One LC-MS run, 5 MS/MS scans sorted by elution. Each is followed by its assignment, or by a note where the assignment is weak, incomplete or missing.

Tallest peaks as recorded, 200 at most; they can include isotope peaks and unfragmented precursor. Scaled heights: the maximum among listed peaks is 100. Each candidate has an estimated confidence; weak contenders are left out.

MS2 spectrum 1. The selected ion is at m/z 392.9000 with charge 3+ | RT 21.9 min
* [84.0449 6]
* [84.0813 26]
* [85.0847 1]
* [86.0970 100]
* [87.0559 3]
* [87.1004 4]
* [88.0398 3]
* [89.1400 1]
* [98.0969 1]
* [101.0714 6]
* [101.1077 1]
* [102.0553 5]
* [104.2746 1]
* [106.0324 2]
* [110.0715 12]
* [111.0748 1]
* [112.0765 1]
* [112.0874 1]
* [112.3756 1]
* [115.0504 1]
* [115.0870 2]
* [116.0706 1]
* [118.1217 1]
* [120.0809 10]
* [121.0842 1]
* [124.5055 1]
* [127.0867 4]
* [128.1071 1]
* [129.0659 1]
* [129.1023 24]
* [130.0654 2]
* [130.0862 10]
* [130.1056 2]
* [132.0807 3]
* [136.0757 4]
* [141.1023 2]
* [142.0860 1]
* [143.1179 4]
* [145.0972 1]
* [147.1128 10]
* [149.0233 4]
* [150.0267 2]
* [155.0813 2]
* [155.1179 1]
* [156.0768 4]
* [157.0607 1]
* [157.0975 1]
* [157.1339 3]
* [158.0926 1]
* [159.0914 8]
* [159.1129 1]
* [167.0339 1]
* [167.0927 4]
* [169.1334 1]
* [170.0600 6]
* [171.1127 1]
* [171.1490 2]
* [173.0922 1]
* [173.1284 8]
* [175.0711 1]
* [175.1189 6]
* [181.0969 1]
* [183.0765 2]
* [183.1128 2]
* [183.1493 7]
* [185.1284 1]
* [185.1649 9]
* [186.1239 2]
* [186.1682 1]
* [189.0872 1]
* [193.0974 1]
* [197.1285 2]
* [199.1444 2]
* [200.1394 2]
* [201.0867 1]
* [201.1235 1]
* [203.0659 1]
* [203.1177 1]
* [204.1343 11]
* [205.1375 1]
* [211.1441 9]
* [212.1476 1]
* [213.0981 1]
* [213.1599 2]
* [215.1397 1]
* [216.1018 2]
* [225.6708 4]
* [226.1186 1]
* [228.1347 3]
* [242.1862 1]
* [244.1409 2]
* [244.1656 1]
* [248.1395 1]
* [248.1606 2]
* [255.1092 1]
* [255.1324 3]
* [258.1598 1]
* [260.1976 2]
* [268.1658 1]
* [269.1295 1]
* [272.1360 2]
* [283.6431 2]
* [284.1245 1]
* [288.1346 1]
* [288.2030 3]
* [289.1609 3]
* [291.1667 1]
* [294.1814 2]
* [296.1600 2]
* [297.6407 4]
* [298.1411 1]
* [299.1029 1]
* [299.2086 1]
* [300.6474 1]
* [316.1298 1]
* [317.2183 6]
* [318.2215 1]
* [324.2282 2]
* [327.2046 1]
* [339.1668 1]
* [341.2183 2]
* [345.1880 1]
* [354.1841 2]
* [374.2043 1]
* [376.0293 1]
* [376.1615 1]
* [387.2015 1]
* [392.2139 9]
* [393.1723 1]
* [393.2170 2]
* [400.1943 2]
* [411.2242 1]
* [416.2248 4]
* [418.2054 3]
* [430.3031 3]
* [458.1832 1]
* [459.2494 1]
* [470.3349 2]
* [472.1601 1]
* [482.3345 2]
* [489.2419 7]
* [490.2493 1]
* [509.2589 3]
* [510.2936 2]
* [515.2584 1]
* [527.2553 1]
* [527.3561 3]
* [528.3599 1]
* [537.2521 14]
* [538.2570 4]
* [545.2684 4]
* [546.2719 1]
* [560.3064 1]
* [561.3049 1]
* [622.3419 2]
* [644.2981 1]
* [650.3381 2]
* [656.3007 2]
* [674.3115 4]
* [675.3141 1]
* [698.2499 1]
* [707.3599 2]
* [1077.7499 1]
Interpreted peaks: no assignments
Rank 1: none found

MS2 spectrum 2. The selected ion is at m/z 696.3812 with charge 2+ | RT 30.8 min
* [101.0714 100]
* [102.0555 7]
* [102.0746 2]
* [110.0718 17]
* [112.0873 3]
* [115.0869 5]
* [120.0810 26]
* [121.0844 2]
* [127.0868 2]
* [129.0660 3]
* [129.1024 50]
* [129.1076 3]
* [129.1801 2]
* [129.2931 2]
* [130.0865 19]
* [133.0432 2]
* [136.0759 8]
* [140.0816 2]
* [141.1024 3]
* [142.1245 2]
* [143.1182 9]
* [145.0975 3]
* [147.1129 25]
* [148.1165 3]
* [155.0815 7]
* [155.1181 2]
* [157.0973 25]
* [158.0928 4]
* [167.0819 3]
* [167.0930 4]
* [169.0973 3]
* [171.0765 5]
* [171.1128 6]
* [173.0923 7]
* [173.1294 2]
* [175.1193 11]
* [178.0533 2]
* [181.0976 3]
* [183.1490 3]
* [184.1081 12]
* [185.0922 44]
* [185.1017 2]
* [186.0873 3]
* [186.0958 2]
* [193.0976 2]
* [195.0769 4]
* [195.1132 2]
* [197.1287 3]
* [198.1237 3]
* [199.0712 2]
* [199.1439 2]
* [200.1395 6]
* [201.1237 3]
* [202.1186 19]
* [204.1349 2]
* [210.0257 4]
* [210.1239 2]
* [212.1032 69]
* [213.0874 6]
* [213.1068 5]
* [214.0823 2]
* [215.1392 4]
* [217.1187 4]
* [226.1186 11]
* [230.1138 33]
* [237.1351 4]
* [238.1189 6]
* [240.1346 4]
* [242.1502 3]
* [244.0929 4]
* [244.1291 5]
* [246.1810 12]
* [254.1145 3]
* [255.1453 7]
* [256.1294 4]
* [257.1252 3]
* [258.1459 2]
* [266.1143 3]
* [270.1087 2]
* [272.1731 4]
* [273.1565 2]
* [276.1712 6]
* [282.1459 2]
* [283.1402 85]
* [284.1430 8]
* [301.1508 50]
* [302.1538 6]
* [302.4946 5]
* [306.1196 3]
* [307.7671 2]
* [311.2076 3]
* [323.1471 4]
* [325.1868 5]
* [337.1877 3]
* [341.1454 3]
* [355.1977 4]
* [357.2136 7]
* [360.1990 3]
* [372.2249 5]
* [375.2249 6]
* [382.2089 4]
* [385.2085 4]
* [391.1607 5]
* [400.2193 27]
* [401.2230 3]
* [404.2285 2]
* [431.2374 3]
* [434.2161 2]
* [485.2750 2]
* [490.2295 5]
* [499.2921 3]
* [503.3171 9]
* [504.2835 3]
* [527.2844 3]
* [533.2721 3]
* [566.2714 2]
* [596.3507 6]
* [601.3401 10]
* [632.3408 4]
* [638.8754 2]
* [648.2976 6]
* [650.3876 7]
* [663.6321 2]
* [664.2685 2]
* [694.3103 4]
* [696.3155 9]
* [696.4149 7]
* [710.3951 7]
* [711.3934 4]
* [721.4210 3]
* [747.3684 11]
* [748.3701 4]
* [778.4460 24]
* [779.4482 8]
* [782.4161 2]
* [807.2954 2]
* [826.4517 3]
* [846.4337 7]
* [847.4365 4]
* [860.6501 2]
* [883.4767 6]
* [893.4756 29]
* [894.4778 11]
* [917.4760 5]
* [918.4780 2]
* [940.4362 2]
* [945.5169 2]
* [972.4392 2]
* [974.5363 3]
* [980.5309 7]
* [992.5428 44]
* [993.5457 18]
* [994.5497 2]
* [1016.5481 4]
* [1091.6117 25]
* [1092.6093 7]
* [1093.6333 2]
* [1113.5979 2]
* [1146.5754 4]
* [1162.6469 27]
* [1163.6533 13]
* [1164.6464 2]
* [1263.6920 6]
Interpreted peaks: y1 = 147.1129, y2 = 246.1810, y3 = 375.2249, y4 = 503.3171, y5 = 650.3876, y6 = 721.4210, y7 = 778.4460, y8 = 893.4756, y9 = 992.5428, y10 = 1091.6117, y11 = 1162.6469, y12 = 1263.6920, b1 = 129.0660, b2 = 230.1138, b3 = 301.1508, b4 = 400.2193, b5 = 499.2921, b11 = 1146.5754, y1-H2O = 129.1024, y1-NH3 = 130.0865, y3-H2O = 357.2136, y9-H2O = 974.5363, b2-H2O = 212.1032, b3-H2O = 283.1402, b4-H2O = 382.2089, a1 = 101.0714, a2 = 202.1186, a3 = 273.1565, a4 = 372.2249, internal AV-CO = 143.1182, internal TA-CO = 145.0975, internal TA-H2O = 155.0815, internal AV = 171.1128, internal TA = 173.0923, internal VV = 199.1439, internal KE-H2O = 240.1346, internal DGA = 244.0929, internal KE = 258.1459, internal FK = 276.1712, internal AVVD = 385.2085, internal DGAF = 391.1607, internal GAFK = 404.2285, internal FKEV = 504.2835, Imm-E = 102.0555, Imm-F = 120.0810, a1 iso1 = 102.0746, Imm-F iso1 = 121.0844, y1 iso1 = 148.1165, b2-H2O iso1 = 213.1068, b3-H2O iso1 = 284.1430, b3 iso1 = 302.1538, b4 iso1 = 401.2230, y7 iso1 = 779.4482, y8 iso1 = 894.4778, y9 iso1 = 993.5457, y9 iso2 = 994.5497, y10 iso1 = 1092.6093, y11 iso1 = 1163.6533, y11 iso2 = 1164.6464
Rank 1: [Carbamidomethyl]-ATAVVDGAFKEVK (85%)
Explained intensity: 65%

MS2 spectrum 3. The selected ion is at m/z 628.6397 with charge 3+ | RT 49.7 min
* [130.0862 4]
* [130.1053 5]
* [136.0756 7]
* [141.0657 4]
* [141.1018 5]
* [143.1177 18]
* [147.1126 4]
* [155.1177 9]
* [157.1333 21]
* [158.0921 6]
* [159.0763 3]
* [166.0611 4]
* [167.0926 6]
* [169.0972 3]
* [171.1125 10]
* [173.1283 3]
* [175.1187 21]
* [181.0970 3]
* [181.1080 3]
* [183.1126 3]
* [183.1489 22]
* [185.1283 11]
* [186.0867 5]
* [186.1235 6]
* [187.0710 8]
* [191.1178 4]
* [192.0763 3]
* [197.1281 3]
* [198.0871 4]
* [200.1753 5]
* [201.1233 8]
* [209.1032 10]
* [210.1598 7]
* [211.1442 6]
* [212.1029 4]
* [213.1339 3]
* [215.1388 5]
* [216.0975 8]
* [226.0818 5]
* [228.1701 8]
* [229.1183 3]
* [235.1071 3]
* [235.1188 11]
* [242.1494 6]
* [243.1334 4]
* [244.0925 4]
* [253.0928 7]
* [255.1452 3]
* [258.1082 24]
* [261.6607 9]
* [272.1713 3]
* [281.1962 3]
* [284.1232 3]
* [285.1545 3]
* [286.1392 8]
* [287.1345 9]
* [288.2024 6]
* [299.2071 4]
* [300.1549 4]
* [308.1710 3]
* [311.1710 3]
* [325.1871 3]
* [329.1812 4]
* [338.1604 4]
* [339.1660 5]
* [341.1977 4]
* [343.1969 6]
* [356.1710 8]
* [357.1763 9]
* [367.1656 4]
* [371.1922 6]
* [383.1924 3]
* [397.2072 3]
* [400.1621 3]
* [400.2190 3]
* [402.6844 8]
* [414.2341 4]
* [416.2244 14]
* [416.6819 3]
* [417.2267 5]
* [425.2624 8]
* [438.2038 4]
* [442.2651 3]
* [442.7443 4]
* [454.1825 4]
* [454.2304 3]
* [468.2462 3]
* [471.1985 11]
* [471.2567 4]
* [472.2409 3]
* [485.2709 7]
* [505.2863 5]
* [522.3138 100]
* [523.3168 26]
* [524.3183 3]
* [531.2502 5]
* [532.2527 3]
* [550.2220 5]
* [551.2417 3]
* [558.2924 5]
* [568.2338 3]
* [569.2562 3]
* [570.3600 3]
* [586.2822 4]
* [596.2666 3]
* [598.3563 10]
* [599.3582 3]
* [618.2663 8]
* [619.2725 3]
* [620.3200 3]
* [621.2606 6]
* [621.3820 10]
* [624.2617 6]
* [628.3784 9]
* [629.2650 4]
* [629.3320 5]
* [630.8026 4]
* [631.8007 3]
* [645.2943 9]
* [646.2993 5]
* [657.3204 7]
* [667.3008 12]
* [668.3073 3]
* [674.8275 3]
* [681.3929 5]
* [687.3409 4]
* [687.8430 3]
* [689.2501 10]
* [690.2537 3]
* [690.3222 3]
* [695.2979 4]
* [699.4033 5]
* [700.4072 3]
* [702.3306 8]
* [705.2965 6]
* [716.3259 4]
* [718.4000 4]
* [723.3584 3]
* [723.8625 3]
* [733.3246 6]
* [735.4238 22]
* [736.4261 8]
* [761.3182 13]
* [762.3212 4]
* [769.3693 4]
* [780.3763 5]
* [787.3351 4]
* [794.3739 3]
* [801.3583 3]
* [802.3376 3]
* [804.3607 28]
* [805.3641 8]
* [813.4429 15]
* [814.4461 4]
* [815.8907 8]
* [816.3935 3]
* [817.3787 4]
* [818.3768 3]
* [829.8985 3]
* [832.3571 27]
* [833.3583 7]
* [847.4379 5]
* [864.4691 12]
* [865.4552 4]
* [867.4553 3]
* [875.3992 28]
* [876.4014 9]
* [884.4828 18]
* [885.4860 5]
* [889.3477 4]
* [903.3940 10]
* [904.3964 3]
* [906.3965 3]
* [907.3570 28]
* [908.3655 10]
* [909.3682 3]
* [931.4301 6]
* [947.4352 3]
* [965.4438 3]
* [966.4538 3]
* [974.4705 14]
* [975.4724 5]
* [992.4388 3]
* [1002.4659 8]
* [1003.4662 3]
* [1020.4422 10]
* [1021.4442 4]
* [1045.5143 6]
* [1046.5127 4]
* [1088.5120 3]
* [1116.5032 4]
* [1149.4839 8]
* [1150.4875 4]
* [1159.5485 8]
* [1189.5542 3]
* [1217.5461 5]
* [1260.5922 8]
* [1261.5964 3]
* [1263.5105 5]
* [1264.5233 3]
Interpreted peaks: y1 = 175.1187, y2 = 288.2024, y3 = 425.2624, y3++ = 213.1339, y4 = 522.3138, y4++ = 261.6607, y5 = 621.3820, y6 = 735.4238, y7 = 864.4691, b3 = 356.1710, b4 = 471.1985, b5 = 618.2663, b6 = 705.2965, b8 = 907.3570, b8++ = 454.1825, b9 = 1020.4422, b10 = 1149.4839, y1-NH3 = 158.0921, y4-NH3 = 505.2863, y6-NH3 = 718.4000, y7-NH3 = 847.4379, b3-H2O = 338.1604, b8-H2O = 889.3477, a2 = 191.1178, internal NVP = 311.1710, internal LEN-H2O = 339.1660, internal LEN = 357.1763, internal FHD = 400.1621, y4 iso1 = 523.3168, y4 iso2 = 524.3183, b5 iso1 = 619.2725, y6 iso1 = 736.4261, b8 iso1 = 908.3655, b8 iso2 = 909.3682, b9 iso1 = 1021.4442, b10 iso1 = 1150.4875
Rank 1: AFHDFSSDLENVPHLR (99%)
Explained intensity: 28%

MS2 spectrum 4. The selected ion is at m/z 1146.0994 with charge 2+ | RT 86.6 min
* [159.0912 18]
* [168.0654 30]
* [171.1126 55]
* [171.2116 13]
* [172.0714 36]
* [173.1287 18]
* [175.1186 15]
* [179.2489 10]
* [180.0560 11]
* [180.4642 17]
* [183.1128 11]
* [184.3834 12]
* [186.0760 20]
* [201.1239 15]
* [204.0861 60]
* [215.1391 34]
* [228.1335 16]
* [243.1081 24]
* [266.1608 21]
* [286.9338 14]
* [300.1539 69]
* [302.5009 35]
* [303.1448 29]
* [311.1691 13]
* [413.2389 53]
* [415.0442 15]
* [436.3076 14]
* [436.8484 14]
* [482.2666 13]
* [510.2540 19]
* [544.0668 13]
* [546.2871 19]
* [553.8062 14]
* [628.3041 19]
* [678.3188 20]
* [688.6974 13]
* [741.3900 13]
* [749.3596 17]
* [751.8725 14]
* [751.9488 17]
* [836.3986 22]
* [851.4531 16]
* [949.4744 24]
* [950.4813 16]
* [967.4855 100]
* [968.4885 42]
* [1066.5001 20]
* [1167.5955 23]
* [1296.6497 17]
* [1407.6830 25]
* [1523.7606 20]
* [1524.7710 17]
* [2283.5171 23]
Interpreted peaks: y6 = 628.3041, y7 = 741.3900, y9 = 967.4855, y11 = 1167.5955, y12 = 1296.6497, y14 = 1523.7606, b2 = 171.1126, b3 = 300.1539, b4 = 413.2389, y2-H2O = 201.1239, y9-H2O = 949.4744, y13-NH3 = 1407.6830, internal PELSNH = 678.3188, y9-H2O iso1 = 950.4813, y9 iso1 = 968.4885, y14 iso1 = 1524.7710
Rank 1: GIEILNQVQESLPELSNHASI (90%)
Explained intensity: 42%

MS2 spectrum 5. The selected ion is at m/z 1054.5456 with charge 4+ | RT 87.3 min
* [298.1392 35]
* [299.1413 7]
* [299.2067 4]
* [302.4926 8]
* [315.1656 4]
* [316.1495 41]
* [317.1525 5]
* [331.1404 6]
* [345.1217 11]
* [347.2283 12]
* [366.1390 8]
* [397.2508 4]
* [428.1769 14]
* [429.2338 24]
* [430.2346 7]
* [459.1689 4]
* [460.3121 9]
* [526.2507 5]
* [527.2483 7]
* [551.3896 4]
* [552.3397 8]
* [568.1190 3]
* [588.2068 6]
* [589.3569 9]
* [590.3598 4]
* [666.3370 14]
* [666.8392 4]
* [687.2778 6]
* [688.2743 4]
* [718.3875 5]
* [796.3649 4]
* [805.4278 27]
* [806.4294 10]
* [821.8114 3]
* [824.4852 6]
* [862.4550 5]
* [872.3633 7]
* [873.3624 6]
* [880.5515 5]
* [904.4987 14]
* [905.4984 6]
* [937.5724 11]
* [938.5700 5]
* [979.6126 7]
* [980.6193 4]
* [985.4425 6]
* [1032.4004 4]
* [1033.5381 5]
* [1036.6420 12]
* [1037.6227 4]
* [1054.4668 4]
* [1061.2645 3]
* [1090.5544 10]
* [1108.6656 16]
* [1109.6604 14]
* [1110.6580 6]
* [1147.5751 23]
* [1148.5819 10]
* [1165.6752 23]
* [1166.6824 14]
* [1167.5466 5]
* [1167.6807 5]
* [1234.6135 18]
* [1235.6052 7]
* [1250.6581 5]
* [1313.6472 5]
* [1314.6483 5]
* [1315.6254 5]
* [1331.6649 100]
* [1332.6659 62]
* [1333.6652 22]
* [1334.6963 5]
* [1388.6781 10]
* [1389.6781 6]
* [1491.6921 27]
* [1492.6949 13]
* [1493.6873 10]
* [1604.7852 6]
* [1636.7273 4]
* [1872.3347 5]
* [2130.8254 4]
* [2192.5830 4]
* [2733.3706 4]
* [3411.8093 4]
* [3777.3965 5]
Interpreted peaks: y3 = 347.2283, y4 = 460.3121, y5 = 589.3569, y7 = 805.4278, y8 = 904.4987, y9 = 1033.5381, y10 = 1090.5544, y11 = 1147.5751, y12 = 1234.6135, y13 = 1331.6649, y13++ = 666.3370, y14 = 1491.6921, y15 = 1604.7852, b3 = 316.1495, b4 = 429.2338, b7 = 824.4852, b8 = 937.5724, b9 = 1036.6420, b10 = 1165.6752, y13-H2O = 1313.6472, b3-H2O = 298.1392, internal IK[Carbamidomethyl] = 299.2067, internal NSL = 315.1656, internal C[Carbamidomethyl]PS = 345.1217, internal PSGGE = 428.1769, internal PEGLE = 526.2507, internal PSGGEV = 527.2483, internal PLLVE = 552.3397, b3-H2O iso1 = 299.1413, b3 iso1 = 317.1525, b4 iso1 = 430.2346, y5 iso1 = 590.3598, y13++ iso1 = 666.8392, y7 iso1 = 806.4294, y8 iso1 = 905.4984, b8 iso1 = 938.5700, y11 iso1 = 1148.5819, b10 iso1 = 1166.6824, b10 iso2 = 1167.6807, y13-H2O iso1 = 1314.6483, y13 iso1 = 1332.6659, y13 iso2 = 1333.6652, y14 iso1 = 1492.6949, y14 iso2 = 1493.6873
Rank 1: DTVIK[Carbamidomethyl]PLLVEPEGLEKETTFNSLLC[Carbamidomethyl]PSGGEVSEELSLK (65%)

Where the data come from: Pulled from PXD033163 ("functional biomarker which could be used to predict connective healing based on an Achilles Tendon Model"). Source species: Homo sapiens. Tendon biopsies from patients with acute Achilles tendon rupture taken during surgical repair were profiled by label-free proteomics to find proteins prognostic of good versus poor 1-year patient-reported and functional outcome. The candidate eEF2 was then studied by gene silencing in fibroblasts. Experimental condition: material: Achilles tendon biopsy; clinical group: acute Achilles tendon rupture; method: C18 nanoLC, Q Exactive HF, data-dependent HCD. Enzymatic digestion was performed using trypsin. Fragmented by HCD.